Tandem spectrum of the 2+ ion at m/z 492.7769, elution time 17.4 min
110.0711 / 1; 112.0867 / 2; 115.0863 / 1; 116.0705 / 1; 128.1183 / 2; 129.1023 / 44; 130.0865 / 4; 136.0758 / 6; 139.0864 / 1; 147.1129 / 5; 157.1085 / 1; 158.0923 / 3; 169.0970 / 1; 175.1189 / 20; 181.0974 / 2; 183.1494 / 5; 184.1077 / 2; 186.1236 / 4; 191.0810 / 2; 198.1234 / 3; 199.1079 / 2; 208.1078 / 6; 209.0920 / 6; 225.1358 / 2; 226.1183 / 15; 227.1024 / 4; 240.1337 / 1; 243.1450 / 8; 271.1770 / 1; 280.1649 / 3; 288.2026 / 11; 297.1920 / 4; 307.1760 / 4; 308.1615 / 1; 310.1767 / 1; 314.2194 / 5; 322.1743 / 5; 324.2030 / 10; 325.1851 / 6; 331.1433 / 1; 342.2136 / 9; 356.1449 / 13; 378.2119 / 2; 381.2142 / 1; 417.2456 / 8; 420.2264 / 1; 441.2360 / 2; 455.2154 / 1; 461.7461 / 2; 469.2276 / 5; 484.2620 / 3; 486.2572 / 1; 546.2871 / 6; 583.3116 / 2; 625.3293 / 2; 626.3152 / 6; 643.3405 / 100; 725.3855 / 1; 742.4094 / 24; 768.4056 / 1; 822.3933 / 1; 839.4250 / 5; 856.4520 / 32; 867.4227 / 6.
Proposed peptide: KNVPEEIR (prob. 99%)
Mods: none
Monoisotopic mass: 983.5400 Da
Intensity explained: 72%
Backbone bonds with an ion: 7 of 7
Order not fixed by the main ion series: none
Peak labels: imm R-NH3 at 112.0867 | y1-H2O at 157.1085 | y1-NH3 at 158.0923 | y1 at 175.1189 | internal PE-CO at 199.1079 | internal PE-H2O at 209.0920 | b2-H2O at 225.1358 | b2-NH3 at 226.1183 | internal PE at 227.1024 | b2 at 243.1450 | y2-NH3 at 271.1770 | y2 at 288.2026 | a3 at 314.2194 | y5++ at 322.1743 | b3-H2O at 324.2030 | b3-NH3 at 325.1851 | b3 at 342.2136 | internal PEE at 356.1449 | y3 at 417.2456 | internal VPEE at 455.2154 | internal PEEI at 469.2276 | p-NH3++ at 484.2620 | y4 at 546.2871 | y5-H2O at 625.3293 | y5-NH3 at 626.3152 | y5 at 643.3405 | y6-NH3 at 725.3855 | y6 at 742.4094 | y7-NH3 at 839.4250 | y7 at 856.4520

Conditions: Sample details: run type: standard. Fragmentation technique: HCD. Origin: chemical peptide synthesis.